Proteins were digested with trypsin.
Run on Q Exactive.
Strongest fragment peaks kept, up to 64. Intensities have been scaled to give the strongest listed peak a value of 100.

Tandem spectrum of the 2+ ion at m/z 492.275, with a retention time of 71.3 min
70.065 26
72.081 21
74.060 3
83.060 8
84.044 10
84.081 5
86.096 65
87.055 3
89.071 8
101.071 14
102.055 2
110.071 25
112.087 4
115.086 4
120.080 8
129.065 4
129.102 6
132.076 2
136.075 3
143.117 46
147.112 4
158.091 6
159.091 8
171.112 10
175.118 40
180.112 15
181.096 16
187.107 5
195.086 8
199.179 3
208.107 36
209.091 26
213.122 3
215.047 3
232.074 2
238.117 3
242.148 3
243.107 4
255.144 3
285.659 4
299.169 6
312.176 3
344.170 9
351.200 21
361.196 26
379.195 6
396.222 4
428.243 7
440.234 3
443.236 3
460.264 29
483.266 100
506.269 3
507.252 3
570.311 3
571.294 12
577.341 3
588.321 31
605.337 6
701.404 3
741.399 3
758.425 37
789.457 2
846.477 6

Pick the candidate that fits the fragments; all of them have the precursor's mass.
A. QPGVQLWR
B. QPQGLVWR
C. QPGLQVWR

Answer C: QPGLQVWR. Matches among the b and y ions: 5 for A, 5 for B and 8 for C.

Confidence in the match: 99%
Fragment assignments:
ion	m/z
parent-H2O++	483.266
Imm-L/I	86.096
internal-GL-CO	143.117
y1+	175.118
y6+	758.425
b2-H2O+	208.107
y4+	588.321
y3+	460.264
Imm-P	70.065
b2-NH3+	209.091
y2+	361.196
Imm-V	72.081
a1+	101.071
y4-NH3+	571.294
Imm-Q-NH3	84.044
internal-GL	171.112
y2-NH3+	344.170
Imm-W	159.091
y7++	428.243
b4-NH3+	379.195
y1-NH3+	158.091
internal-GLQ	299.169
b6-H2O+	605.337
b4+	396.222
Imm-R-NH3	112.087
y5+	701.404
y4-H2O+	570.311
b5-NH3+	507.252
y6-NH3+	741.399
b5-H2O+	506.269
y3-NH3+	443.236
internal-LQ	242.148
a3+	255.144